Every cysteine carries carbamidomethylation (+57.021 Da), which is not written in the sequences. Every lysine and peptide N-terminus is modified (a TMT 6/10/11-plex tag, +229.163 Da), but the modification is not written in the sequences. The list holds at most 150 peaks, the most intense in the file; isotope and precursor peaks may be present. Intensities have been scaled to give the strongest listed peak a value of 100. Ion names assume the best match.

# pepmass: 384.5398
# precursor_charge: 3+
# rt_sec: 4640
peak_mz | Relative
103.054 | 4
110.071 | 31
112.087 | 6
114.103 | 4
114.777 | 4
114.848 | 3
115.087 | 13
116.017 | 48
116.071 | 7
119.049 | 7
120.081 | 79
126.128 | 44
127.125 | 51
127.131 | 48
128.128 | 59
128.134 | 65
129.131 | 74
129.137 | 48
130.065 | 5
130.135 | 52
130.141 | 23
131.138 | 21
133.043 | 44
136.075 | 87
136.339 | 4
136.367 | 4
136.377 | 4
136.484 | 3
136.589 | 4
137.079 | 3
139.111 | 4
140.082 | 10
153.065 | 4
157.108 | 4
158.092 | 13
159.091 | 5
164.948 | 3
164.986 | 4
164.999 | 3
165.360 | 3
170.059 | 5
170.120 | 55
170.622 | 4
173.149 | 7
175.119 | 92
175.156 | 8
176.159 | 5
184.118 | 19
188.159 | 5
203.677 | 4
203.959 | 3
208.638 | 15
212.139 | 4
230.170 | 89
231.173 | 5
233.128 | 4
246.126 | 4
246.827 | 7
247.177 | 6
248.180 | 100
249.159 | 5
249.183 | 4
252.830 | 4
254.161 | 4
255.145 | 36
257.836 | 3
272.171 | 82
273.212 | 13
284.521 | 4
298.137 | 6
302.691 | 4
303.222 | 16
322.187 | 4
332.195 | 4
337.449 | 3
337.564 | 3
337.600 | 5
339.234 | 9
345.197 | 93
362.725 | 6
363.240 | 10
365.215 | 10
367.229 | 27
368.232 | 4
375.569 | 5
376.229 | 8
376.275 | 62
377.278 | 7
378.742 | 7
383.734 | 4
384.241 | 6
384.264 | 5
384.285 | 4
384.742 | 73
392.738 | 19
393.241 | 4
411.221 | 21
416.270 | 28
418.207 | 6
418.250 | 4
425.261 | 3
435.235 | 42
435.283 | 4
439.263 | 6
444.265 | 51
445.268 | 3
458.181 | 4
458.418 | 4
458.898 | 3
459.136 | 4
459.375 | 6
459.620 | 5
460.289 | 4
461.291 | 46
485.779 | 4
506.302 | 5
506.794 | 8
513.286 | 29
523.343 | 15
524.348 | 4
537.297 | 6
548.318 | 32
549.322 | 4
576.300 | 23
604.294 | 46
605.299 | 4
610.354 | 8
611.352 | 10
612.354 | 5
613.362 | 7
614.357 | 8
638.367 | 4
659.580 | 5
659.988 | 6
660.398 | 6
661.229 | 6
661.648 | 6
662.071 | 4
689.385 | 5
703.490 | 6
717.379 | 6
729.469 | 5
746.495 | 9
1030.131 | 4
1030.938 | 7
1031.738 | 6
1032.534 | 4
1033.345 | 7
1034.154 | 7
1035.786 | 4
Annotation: 175.119 (y1), 272.171 (y2), 136.589 (y2^2+), 435.235 (y3), 548.318 (y4), 345.197 (b1), 444.265 (b2), 604.294 (b3), 717.379 (b4), 157.108 (y1-18), 158.092 (y1-17), 254.161 (y2-18), 255.145 (y2-17), 418.207 (y3-17), 416.270 (a2), 576.300 (a3), 689.385 (a4), 112.087 (imm R-17), 133.043 (imm C(cam)), 136.075 (imm Y), 230.170 (intact tag), 126.128 (tag reporter), 127.125 (tag reporter), 127.131 (tag reporter), 128.128 (tag reporter), 128.134 (tag reporter), 129.131 (tag reporter), 129.137 (tag reporter), 130.135 (tag reporter), 130.141 (tag reporter), 131.138 (tag reporter), 231.173 (intact tag iso1), 445.268 (b2 iso1), 549.322 (y4 iso1), 605.299 (b3 iso1)
Likeliest peptide: DVCLYPR [99%]
Theoretical neutral mass: 1150.6008 Da | Intensity explained: 52% | Cleavages seen: 6 of 6 | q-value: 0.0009 | Protein's organism: Mus musculus | Order not shown by the fragments: none

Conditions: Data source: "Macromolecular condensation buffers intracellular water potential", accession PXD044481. The analysed material came from Mus musculus. The sample: material: primary lung fibroblasts; tmt channels: control, hypoosmotic, hyperosmotic, low temperature, high temperature (duplicates) mixed in one run. The peptides come from proteins digested with trypsin. Spectra from Q Exactive, fragmentation method HCD.